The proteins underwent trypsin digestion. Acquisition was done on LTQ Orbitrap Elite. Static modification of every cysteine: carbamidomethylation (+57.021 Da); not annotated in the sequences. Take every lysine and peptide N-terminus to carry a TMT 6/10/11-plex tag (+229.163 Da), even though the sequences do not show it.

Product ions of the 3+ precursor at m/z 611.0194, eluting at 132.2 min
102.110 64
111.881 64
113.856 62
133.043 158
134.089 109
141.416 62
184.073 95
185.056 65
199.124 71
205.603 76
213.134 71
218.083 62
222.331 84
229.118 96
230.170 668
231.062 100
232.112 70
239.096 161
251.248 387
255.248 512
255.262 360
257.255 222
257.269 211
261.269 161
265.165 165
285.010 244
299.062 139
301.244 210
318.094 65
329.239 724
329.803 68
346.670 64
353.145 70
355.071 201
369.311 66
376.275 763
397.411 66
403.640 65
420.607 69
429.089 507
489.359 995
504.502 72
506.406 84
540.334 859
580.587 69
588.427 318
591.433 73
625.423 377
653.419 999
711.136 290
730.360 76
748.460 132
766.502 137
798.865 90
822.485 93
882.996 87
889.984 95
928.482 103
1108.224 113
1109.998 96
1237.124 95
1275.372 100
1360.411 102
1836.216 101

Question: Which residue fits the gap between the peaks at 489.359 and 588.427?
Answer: The separation is 99.068, consistent with valine (V) at residue mass 99.068.

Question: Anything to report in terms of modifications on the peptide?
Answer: No, none.

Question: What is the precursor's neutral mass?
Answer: Using (m/z − 1.00728) × 3, the mass is 1830.036 Da.

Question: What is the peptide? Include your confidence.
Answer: VPGGIIDDSCVLK
Confidence: near certain
Next best: none found

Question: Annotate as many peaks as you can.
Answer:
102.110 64 unassigned
111.881 64 unassigned
113.856 62 unassigned
133.043 158 immonium C(cam)
134.089 109 unassigned
141.416 62 unassigned
184.073 95 unassigned
185.056 65 unassigned
199.124 71 unassigned
205.603 76 unassigned
213.134 71 unassigned
218.083 62 unassigned
222.331 84 unassigned
229.118 96 unassigned
230.170 668 intact tag
231.062 100 unassigned
232.112 70 unassigned
239.096 161 unassigned
251.248 387 unassigned
255.248 512 unassigned
255.262 360 unassigned
257.255 222 unassigned
257.269 211 unassigned
261.269 161 unassigned
265.165 165 unassigned
285.010 244 unassigned
299.062 139 unassigned
301.244 210 a1
318.094 65 internal DDS
329.239 724 b1
329.803 68 unassigned
346.670 64 unassigned
353.145 70 unassigned
355.071 201 unassigned
369.311 66 unassigned
376.275 763 y1
397.411 66 unassigned
403.640 65 unassigned
420.607 69 unassigned
429.089 507 unassigned
489.359 995 y2
504.502 72 unassigned
506.406 84 unassigned
540.334 859 b4
580.587 69 unassigned
588.427 318 y3
591.433 73 unassigned
625.423 377 a5
653.419 999 b5
711.136 290 unassigned
730.360 76 unassigned
748.460 132 y4
766.502 137 b6
798.865 90 unassigned
822.485 93 unassigned
882.996 87 unassigned
889.984 95 unassigned
928.482 103 unassigned
1108.224 113 unassigned
1109.998 96 unassigned
1237.124 95 unassigned
1275.372 100 unassigned
1360.411 102 unassigned
1836.216 101 unassigned

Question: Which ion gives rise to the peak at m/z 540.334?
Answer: The annotation at m/z 540.334 is b4, which stands for the first 4 residues (VPGG), charge 1+.

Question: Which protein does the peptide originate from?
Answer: T-complex protein 1 subunit gamma (A0A3Q2DJW8), residues 203 to 215 (shared; other genes: 1).

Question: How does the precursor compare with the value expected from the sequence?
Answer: theoretical_mz=611.0182; error=+2.0 ppm.